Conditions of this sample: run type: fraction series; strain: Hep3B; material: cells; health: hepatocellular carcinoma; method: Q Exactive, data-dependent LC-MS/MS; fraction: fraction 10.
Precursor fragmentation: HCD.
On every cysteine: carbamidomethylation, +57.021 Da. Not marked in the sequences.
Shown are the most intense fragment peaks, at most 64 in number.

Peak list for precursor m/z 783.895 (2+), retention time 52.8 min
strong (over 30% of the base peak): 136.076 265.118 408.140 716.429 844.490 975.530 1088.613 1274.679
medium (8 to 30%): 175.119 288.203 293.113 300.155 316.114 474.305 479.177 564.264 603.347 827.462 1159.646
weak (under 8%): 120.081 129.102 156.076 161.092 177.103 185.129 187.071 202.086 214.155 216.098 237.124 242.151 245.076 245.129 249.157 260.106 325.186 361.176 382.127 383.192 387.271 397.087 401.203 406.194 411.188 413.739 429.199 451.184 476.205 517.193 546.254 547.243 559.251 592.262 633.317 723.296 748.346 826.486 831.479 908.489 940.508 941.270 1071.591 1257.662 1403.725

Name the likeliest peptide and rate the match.
YEDALMQLESVLR
Conf.: secure

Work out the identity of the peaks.
975.530	y(8)
136.076	imm. Y
844.490	y(7)
1088.613	y(9)
408.140	b(3)
1274.679	y(11)
265.118	a(2)
716.429	y(6)
293.113	b(2)
603.347	y(5)
479.177	b(4)
474.305	y(4)
1159.646	y(10)
175.119	y(1)
564.264	a(5)
300.155	internal DAL
316.114	internal EDA
288.203	y(2)
827.462	y(7)-NH3
451.184	a(4)
592.262	b(5)
826.486	y(7)-H2O
1403.725	y(12)
187.071	internal DA
429.199	internal EDAL
1071.591	y(9)-NH3
1257.662	y(11)-NH3
387.271	y(3)
260.106	internal MQ
245.076	internal ED
723.296	b(6)
185.129	internal AL
242.151	internal QL
214.155	internal QL-CO
413.739	y(7)-H2O²⁺
245.129	internal LM

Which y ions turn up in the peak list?
y1, y2, y3, y4, y5, y6, y7, y8, y9, y10, y11 and y12.

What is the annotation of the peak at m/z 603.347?
m/z 603.347 is due to y(5), that is, the last 5 residues (ESVLR), charge 1+.